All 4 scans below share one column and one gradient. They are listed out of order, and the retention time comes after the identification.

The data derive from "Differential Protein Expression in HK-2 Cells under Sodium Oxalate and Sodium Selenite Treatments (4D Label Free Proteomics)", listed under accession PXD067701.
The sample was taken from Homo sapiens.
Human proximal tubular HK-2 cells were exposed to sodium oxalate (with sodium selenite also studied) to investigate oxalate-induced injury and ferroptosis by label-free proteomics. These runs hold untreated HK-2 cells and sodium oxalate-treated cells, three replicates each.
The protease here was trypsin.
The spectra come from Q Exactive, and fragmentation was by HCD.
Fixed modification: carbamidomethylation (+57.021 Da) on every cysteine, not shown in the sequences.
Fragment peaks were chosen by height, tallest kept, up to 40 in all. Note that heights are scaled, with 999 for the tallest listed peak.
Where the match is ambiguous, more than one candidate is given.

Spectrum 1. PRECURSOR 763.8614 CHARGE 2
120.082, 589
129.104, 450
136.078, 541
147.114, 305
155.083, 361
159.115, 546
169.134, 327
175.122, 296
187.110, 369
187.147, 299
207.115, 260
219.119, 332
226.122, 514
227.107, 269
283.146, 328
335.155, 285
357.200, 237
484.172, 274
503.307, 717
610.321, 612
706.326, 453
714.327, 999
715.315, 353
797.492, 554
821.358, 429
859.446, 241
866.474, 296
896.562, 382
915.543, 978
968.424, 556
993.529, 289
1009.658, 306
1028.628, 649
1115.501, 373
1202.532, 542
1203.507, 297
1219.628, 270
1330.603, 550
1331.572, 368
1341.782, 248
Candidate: VPGASFFDIEECR 0.99
Identified fragments:
120.082, 589 <imm. F>
129.104, 450 <?>
136.078, 541 <?>
147.114, 305 <?>
155.083, 361 <?>
159.115, 546 <?>
169.134, 327 <a2>
175.122, 296 <y1>
187.110, 369 <?>
187.147, 299 <?>
207.115, 260 <?>
219.119, 332 <?>
226.122, 514 <PGA internal>
227.107, 269 <?>
283.146, 328 <?>
335.155, 285 <y2>
357.200, 237 <?>
484.172, 274 <?>
503.307, 717 <?>
610.321, 612 <?>
706.326, 453 <y5>
714.327, 999 <y12^2>
715.315, 353 <?>
797.492, 554 <?>
821.358, 429 <y6>
859.446, 241 <?>
866.474, 296 <?>
896.562, 382 <?>
915.543, 978 <?>
968.424, 556 <y7>
993.529, 289 <?>
1009.658, 306 <?>
1028.628, 649 <?>
1115.501, 373 <y8>
1202.532, 542 <y9>
1203.507, 297 <?>
1219.628, 270 <?>
1330.603, 550 <y11>
1331.572, 368 <?>
1341.782, 248 <?>
Elution time: 75.6 minutes

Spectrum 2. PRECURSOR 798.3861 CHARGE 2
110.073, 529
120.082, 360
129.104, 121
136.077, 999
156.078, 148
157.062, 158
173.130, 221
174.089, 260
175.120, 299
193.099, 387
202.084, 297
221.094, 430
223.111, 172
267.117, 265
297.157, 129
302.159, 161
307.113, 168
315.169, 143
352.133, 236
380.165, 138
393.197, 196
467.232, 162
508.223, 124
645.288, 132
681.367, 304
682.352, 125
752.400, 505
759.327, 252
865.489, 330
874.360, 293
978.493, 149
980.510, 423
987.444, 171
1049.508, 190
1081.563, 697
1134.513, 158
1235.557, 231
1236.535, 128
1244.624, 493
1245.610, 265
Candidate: GYMYTDLATIYER 0.99
Identified fragments:
110.073, 529 <?>
120.082, 360 <?>
129.104, 121 <?>
136.077, 999 <imm. Y>
156.078, 148 <?>
157.062, 158 <?>
173.130, 221 <?>
174.089, 260 <?>
175.120, 299 <y1>
193.099, 387 <a2>
202.084, 297 <?>
221.094, 430 <b2>
223.111, 172 <?>
267.117, 265 <?>
297.157, 129 <?>
302.159, 161 <?>
307.113, 168 <?>
315.169, 143 <?>
352.133, 236 <b3>
380.165, 138 <?>
393.197, 196 <?>
467.232, 162 <y3>
508.223, 124 <?>
645.288, 132 <?>
681.367, 304 <y5>
682.352, 125 <?>
752.400, 505 <y6>
759.327, 252 <?>
865.489, 330 <y7>
874.360, 293 <?>
978.493, 149 <?>
980.510, 423 <y8>
987.444, 171 <?>
1049.508, 190 <?>
1081.563, 697 <y9>
1134.513, 158 <?>
1235.557, 231 <?>
1236.535, 128 <?>
1244.624, 493 <y10>
1245.610, 265 <?>
Elution time: 77.7 minutes

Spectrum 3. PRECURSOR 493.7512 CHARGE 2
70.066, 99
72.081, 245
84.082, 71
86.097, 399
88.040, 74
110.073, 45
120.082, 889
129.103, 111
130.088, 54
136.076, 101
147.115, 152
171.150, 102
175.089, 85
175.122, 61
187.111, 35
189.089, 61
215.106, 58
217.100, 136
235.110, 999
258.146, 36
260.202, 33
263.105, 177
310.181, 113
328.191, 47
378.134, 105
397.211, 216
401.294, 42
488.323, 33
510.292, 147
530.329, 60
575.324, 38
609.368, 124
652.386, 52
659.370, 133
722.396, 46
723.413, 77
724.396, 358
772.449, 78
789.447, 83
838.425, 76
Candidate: DFDVLSYK 0.99
Identified fragments:
70.066, 99 <?>
72.081, 245 <imm. V>
84.082, 71 <imm. K-17>
86.097, 399 <imm. L/I>
88.040, 74 <a1>
110.073, 45 <?>
120.082, 889 <imm. F>
129.103, 111 <y1-18>
130.088, 54 <y1-17>
136.076, 101 <imm. Y>
147.115, 152 <y1>
171.150, 102 <?>
175.089, 85 <?>
175.122, 61 <?>
187.111, 35 <DV-28 internal>
189.089, 61 <?>
215.106, 58 <DV internal>
217.100, 136 <?>
235.110, 999 <a2>
258.146, 36 <?>
260.202, 33 <?>
263.105, 177 <b2>
310.181, 113 <y2>
328.191, 47 <DVL internal>
378.134, 105 <b3>
397.211, 216 <y3>
401.294, 42 <?>
488.323, 33 <?>
510.292, 147 <y4>
530.329, 60 <?>
575.324, 38 <?>
609.368, 124 <y5>
652.386, 52 <?>
659.370, 133 <?>
722.396, 46 <?>
723.413, 77 <?>
724.396, 358 <y6>
772.449, 78 <?>
789.447, 83 <?>
838.425, 76 <?>
Elution time: 53.8 minutes

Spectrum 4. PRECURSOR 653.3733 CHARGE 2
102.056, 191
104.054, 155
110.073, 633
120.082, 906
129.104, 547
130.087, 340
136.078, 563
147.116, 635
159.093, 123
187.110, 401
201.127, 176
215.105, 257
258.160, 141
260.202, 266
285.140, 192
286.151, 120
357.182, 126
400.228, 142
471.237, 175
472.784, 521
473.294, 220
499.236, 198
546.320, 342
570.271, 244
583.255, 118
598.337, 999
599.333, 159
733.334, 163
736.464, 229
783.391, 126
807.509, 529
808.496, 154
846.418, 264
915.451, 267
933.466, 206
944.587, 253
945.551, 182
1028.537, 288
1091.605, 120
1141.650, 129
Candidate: DVFHAYLSLLK 0.99
Identified fragments:
102.056, 191 <?>
104.054, 155 <?>
110.073, 633 <imm. H>
120.082, 906 <imm. F>
129.104, 547 <y1-18>
130.087, 340 <y1-17>
136.078, 563 <imm. Y>
147.116, 635 <y1>
159.093, 123 <?>
187.110, 401 <a2>
201.127, 176 <LS internal>
215.105, 257 <b2>
258.160, 141 <?>
260.202, 266 <y2>
285.140, 192 <?>
286.151, 120 <?>
357.182, 126 <?>
400.228, 142 <?>
471.237, 175 <a4>
472.784, 521 <y8^2>
473.294, 220 <?>
499.236, 198 <b4>
546.320, 342 <y9^2>
570.271, 244 <b5>
583.255, 118 <?>
598.337, 999 <?>
599.333, 159 <?>
733.334, 163 <b6>
736.464, 229 <y6>
783.391, 126 <?>
807.509, 529 <y7>
808.496, 154 <?>
846.418, 264 <b7>
915.451, 267 <b8-18>
933.466, 206 <b8>
944.587, 253 <?>
945.551, 182 <?>
1028.537, 288 <b9-18>
1091.605, 120 <?>
1141.650, 129 <?>
Elution time: 121.2 minutes